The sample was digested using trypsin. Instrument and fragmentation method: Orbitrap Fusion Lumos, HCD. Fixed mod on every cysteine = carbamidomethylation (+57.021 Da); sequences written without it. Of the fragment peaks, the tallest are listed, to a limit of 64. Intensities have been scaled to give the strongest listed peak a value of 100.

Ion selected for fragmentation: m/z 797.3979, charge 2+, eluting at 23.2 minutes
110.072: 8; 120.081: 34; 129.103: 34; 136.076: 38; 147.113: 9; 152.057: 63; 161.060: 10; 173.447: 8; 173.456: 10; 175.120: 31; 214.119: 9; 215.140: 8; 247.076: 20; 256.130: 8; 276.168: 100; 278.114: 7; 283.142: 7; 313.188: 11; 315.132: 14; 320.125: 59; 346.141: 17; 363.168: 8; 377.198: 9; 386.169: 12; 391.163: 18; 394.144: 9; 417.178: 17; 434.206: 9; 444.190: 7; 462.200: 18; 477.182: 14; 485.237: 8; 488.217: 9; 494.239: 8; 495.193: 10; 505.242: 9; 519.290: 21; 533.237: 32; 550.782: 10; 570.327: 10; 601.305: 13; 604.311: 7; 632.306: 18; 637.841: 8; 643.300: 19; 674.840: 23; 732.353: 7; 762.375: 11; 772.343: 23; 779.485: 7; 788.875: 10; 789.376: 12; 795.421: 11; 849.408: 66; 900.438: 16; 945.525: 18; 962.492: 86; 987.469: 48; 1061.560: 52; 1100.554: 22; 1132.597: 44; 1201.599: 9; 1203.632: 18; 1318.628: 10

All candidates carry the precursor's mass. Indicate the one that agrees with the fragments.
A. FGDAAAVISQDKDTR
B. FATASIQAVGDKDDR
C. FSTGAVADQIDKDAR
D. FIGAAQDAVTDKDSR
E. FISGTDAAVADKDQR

A fits best. Ion types: b and y; matched: 16 for A, 1 for B, 4 for C, 1 for D and 2 for E.

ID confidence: 0.99
Peaks accounted for: 120.081 immonium F; 175.120 y1; 214.119 AAA internal; 276.168 y2; 313.188 AAAV internal; 315.132 GDAA internal; 320.125 b3; 363.168 a4; 391.163 b4; 434.206 a5; 444.190 b5-H2O; 462.200 b5; 505.242 a6; 519.290 y4; 533.237 b6; 604.311 a7; 632.306 b7; 637.841 y12²⁺; 762.375 y6; 849.408 y7; 962.492 y8; 1061.560 y9; 1132.597 y10; 1203.632 y11; 1318.628 b13
Probably co-isolated: MDFTLSKEHEMAR (2+, m/z 797.87): 247.076 b2; 377.198 y3; 394.144 b3; 495.193 b4; 643.300 y5; 772.343 y6; 900.438 y7; 987.469 y8; 1100.554 y9; 1201.599 y10